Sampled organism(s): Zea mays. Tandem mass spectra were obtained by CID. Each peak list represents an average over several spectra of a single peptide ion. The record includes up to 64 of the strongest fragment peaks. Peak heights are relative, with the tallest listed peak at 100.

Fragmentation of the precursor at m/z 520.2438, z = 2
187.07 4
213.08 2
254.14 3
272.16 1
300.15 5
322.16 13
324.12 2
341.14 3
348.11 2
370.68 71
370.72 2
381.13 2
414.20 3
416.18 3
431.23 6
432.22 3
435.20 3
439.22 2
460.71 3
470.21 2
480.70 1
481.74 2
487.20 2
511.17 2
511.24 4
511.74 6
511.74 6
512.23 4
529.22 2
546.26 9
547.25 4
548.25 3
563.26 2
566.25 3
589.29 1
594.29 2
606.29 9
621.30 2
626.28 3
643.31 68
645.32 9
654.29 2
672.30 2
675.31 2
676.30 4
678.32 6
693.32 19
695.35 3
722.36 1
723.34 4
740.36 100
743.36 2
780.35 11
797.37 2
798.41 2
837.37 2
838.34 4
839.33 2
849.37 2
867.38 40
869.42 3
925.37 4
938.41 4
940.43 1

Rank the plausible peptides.
TASSSSGWTR
Probability correct: 99%
Other contenders: none found

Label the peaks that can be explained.
460.71 (y9-H2O²⁺); 606.29 (y5); 675.31 (y6-H2O); 676.30 (y6-NH3); 693.32 (y6); 780.35 (y7); 849.37 (y8-H2O); 867.38 (y8); 938.41 (y9)

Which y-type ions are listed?
y5, y6, y7, y8 and y9.

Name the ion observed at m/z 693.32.
m/z 693.32 = y6; the last 6 residues (SSGWTR), charge 1+.